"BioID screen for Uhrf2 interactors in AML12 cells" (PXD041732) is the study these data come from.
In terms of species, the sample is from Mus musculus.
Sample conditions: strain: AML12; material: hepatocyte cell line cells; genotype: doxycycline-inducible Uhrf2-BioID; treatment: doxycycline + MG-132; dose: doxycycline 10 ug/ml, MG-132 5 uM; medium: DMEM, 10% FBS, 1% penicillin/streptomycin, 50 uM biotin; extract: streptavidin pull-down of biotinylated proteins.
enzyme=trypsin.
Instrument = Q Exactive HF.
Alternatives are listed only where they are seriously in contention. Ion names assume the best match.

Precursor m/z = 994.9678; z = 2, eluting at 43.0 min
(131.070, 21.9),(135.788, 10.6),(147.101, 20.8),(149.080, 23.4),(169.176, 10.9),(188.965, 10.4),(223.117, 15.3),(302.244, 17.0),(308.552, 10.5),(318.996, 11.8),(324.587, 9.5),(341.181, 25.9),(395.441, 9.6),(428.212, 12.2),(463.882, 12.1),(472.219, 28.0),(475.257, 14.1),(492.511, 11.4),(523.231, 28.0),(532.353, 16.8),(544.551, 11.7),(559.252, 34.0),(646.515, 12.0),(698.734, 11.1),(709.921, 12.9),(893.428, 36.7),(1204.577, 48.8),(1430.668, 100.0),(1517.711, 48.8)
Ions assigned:
1430.668 y13
1204.577 y11
1517.711 y14
893.428 y8
559.252 b5
472.219 b4
341.181 internal PDK
475.257 y4
428.212 internal PDKS
Candidates: {"MPDKSPEPVDTTSETQAR": "fairly confident, 90%"}
PTMs: none | Calculated monoisotopic mass: 1987.9157 Da | Order not shown by the fragments: M1-K4, P6-E7, P8-D10, T11-E14, T15-R18